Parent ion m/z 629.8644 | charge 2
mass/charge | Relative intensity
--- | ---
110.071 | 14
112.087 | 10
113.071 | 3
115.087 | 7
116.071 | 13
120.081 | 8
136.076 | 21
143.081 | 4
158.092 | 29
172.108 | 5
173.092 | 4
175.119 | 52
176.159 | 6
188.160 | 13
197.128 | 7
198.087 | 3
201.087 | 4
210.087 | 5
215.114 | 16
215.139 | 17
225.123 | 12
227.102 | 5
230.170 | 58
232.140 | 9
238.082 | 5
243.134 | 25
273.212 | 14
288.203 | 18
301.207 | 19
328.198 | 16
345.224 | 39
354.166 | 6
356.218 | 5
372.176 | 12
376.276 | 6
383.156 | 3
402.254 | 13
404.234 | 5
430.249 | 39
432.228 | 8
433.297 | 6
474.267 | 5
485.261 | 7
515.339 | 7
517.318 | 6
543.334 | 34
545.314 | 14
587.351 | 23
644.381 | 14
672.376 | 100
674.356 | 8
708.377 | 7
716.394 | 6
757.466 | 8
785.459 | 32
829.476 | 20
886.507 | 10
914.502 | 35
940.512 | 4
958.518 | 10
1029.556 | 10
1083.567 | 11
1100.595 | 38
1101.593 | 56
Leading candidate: [TMT6plex]-AELELELGR - 99%
Modifications: a TMT 6/10/11-plex tag on the N-terminus
Molecular formula: C52[13C]4H96N13[15N]O18
Mass error: +0.9 ppm
Cleavages seen: 8 of 8
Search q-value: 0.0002
Protein match: Plectin (PLEC, Q15149)
Taxon: Homo sapiens
Labelled peaks: imm R-17 112.087, y1-17 158.092, y1 175.119, y2-17 215.114, int. EL-28 215.139, int. EL-18 225.123, whole tag 230.170, y2 232.140, int. EL 243.134, a1 273.212, b1 301.207, y3-17 328.198, y3 345.224, int. ELE-18 354.166, int. LEL 356.218, int. ELE 372.176, a2 402.254, b2 430.249, y4 474.267, int. ELEL 485.261, a3 515.339, b3 543.334, y5 587.351, a4 644.381, b4 672.376, y6 716.394, a5 757.466, b5 785.459, y7 829.476, a6 886.507, b6 914.502, y8-18 940.512, y8 958.518

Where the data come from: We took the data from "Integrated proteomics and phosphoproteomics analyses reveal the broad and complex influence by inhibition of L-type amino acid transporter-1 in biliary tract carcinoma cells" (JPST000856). Sample: Homo sapiens. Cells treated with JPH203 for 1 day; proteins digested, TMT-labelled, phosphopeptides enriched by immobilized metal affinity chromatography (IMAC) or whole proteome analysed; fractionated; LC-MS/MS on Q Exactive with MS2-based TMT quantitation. Experimental condition: strain: KKU-100; material: biliary tract cancer cells; extract: whole proteome. Proteolysis: trypsin. Acquisition was done on Q Exactive.